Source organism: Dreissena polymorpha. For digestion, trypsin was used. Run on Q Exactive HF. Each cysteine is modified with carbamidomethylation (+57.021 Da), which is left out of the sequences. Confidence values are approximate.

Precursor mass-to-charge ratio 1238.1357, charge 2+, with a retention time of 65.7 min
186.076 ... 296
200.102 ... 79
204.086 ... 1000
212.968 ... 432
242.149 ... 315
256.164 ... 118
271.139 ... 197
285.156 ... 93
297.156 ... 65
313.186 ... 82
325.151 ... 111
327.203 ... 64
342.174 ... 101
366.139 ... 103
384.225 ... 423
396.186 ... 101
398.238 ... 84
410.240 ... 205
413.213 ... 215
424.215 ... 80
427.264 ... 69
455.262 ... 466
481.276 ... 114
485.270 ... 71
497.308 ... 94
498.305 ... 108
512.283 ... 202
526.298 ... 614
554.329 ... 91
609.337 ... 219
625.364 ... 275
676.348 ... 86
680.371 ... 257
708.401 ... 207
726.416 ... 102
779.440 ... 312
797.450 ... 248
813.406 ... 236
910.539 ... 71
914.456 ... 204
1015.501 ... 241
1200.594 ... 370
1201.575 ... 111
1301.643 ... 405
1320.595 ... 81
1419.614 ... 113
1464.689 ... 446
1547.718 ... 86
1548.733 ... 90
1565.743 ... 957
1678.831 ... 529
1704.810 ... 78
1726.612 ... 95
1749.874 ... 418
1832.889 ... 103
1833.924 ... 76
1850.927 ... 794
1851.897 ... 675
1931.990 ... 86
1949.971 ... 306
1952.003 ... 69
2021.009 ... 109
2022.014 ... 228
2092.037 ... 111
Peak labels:
ion	m/z
y6	676.35
y7 +H	813.41
y8 +T	914.46
y9 +T	1015.50
y11 +GQ	1200.59
y12 +T	1301.64
y13 +Y	1464.69
y14 +T	1565.74
y15 +I	1678.83
y16 +A	1749.87
y17 +T	1850.93
y18 +V	1949.97
y19 +A	2021.01
y20 +A	2092.04
b3 +AAI	256.16
b4 +Q	384.23
b5 +A	455.26
b6 +A	526.30
b7 +V	625.36
b8 +T	726.42
b9 +A	797.45
b10 +I	910.54
y14-18	1547.72
y14-17	1548.73
y17-18	1832.89
y18-18	1931.99
b8-18	708.40
b9-18	779.44
a5	427.26
a6	498.31
internal QA	200.10
internal IQ	242.15
internal QAA	271.14
internal AIQ	313.19
y19+i	2022.01
Matches:
1) AAIQAAVTAITYTGQTTHTDEAIK, 99%
Modified residues: none | Molecular formula: C107H175N29O38 | Mass error: -3.4 ppm | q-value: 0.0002 | Source protein: Uncharacterized protein (DPMN_176532, A0A9D4E9N2) | Protein positions: 364-387 | Observed mass: 2474.257 Da | Residues the ladder does not order: A1-I3, G14-Q15, T19-K24